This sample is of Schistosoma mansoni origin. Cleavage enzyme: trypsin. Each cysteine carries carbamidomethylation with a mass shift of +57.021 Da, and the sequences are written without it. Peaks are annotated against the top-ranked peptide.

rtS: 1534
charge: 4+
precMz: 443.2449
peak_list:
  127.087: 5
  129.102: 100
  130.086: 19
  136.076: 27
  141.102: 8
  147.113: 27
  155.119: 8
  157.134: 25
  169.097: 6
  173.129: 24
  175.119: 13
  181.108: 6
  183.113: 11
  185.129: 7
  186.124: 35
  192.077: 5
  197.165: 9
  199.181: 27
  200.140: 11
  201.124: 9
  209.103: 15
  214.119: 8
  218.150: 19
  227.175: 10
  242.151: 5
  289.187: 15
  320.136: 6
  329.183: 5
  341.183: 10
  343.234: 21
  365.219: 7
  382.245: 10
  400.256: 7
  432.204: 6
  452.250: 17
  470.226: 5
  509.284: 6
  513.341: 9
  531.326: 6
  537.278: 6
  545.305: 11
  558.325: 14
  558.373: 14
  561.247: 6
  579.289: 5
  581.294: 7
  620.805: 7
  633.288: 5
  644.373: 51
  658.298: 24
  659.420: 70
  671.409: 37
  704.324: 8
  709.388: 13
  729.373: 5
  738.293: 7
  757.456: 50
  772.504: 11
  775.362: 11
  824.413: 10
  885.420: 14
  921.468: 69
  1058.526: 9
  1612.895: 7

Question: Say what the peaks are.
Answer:
- y1-H2O, 129.102
- y1-NH3, 130.086
- imm(Y), 136.076
- y1, 147.113
- b2-NH3, 183.113
- b2, 200.140
- y2-NH3, 201.124
- y2, 218.150
- y3, 289.187
- internal-SIQ, 329.183
- internal-PDK, 341.183
- b4-H2O, 382.245
- b4, 400.256
- y4, 452.250
- internal-PDKE, 470.226
- b5, 513.341
- y5, 581.294
- y11-NH3++, 620.805
- internal-PDKEY, 633.288
- internal-PDKEYA, 704.324
- y6, 709.388
- y13++, 729.373
- y7, 824.413
- y8, 921.468
- y9, 1058.526

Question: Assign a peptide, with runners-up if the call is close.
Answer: KALSIQAHPDKEYAAK 99%

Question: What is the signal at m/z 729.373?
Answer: The peak at m/z 729.373 is the ion y13++, which here means the last 13 residues (SIQAHPDKEYAAK), charge 2+.

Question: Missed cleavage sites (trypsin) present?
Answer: The missed-cleavage count is 2, with no cut after K1 and K11.

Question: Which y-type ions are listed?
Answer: y1, y2, y3, y4, y5, y6, y7, y8, y9 and y13.

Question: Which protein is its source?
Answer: Mannose-6-phosphate isomerase (A0A3Q0KIY2), residues 95 to 110.